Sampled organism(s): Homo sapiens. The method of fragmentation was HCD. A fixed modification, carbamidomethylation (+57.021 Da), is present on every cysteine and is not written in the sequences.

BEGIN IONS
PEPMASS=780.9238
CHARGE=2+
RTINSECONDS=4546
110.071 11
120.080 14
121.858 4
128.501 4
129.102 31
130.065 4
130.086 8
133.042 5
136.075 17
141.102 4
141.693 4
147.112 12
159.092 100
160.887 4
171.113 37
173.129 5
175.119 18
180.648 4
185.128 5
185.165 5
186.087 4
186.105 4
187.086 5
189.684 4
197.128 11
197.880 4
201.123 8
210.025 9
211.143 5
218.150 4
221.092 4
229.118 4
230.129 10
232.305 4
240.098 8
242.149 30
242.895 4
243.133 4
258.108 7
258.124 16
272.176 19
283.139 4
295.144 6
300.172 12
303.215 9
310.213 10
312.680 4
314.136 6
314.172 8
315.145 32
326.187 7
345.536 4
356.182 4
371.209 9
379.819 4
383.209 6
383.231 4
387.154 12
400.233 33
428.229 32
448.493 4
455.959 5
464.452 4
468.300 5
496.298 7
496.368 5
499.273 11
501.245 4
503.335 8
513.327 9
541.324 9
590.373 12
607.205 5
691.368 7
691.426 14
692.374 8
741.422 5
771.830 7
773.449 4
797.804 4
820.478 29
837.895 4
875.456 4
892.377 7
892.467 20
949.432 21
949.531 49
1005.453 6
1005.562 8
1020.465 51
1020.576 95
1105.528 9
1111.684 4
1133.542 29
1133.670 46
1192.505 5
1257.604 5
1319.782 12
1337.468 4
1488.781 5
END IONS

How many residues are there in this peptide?
14 residues in total.

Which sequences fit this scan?
LGAWLAEETSSLRK [0.99]

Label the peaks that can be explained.
| m/z | ion |
|---|---|
| 129.10 | y1-H2O |
| 130.09 | y1-NH3 |
| 147.11 | y1 |
| 159.09 | immonium W |
| 171.11 | b2 |
| 242.15 | b3 |
| 303.22 | y2 |
| 314.17 | internal-LAE |
| 315.15 | internal-GAW |
| 371.21 | internal-AWL |
| 400.23 | a4 |
| 428.23 | b4 |
| 503.34 | y4 |
| 541.32 | b5 |
| 590.37 | y5 |

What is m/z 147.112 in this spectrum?
Peak m/z 147.112 -> y1: the last residue (K), charge 1+.

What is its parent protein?
Neurochondrin (NCDN, Q9UBB6), residues 399 to 412.

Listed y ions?
y1, y2, y4 and y5.